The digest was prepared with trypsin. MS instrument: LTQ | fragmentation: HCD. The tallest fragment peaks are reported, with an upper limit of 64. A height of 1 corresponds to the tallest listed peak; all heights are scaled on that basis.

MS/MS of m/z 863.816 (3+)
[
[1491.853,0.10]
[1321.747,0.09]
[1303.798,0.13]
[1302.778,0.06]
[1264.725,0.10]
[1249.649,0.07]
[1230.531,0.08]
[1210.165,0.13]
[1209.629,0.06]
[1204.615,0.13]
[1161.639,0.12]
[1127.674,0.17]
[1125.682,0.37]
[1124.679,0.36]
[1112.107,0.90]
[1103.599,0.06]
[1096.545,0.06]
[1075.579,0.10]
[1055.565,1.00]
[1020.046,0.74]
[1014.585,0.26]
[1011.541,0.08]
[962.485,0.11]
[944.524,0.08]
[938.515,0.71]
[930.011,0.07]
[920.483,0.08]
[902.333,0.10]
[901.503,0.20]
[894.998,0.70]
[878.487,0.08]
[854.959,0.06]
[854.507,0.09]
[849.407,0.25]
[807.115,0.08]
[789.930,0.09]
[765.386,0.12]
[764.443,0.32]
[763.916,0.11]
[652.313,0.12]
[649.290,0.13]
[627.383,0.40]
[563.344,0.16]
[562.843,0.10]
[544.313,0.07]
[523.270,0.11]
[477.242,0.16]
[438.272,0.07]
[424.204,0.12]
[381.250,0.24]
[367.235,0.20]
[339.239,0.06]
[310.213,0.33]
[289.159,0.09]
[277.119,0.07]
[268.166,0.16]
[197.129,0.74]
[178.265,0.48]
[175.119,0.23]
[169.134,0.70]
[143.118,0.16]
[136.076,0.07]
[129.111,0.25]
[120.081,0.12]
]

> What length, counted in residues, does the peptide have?
Residue count: 23.

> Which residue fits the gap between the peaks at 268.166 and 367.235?
Between the peaks lies a gap of 99.069, matching valine (V), for which the residue mass is 99.068.

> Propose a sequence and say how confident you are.
GIPVIAYSPIEQGHILHHPELIR (99%)

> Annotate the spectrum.
y1 = 175.119, y5 = 627.383, y6 = 764.443, y7 = 901.503, y8 = 1014.585, y9 = 1127.674, y10 = 1264.725, y11 = 1321.747, y13^2 = 789.930, y15^2 = 894.998, y16^2 = 938.515, y17^2 = 1020.046, y18^2 = 1055.565, y19^2 = 1112.107, y20^2 = 1161.639, y21^2 = 1210.165, y21^3 = 807.115, b3 = 268.166, b4 = 367.235, y17-17^2 = 1011.541, y19-17^2 = 1103.599, a2 = 143.118, a4 = 339.239, internal PV-28 = 169.134, internal PV = 197.129, internal IPV = 310.213, internal PVIA = 381.250, internal PVIAY = 544.313, Y immonium = 136.076